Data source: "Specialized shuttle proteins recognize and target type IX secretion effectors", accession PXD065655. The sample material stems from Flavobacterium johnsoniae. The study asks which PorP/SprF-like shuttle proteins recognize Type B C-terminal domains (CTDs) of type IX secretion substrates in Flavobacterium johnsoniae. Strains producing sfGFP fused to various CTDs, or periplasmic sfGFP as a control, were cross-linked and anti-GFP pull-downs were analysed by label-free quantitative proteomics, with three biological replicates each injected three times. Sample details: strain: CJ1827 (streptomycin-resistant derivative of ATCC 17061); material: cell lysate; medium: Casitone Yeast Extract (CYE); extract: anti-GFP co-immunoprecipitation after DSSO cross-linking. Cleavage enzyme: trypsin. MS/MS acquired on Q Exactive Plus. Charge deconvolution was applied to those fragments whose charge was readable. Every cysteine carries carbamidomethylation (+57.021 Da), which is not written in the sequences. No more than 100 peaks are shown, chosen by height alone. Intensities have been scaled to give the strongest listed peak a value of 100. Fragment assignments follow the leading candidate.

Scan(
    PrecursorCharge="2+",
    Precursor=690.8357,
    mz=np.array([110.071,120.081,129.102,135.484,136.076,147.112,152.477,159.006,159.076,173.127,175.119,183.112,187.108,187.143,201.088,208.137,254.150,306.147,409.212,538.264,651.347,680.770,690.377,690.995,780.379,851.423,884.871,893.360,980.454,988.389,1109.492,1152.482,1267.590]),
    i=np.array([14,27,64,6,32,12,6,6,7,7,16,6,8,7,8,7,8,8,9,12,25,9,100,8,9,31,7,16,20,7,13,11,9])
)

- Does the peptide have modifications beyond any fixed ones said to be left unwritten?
  No, none to report.

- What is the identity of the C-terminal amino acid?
  It is arginine (R).

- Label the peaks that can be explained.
  y_1 (175.119); y_3 (409.212); y_4 (538.264); y_5 (651.347); y_6 (780.379); y_7 (851.423); y_8 (980.454); y_9 (1109.492); y_11 (1267.590); b_2-H2O (183.112); b_3-H2O (254.150); a_2 (173.127); internal SA (159.076); internal AE (201.088); imm Y (136.076)

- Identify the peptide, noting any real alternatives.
  LSAEEAEIEYAR
Chance of being right: 99%

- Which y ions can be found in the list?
  y1, y3, y4, y5, y6, y7, y8, y9 and y11.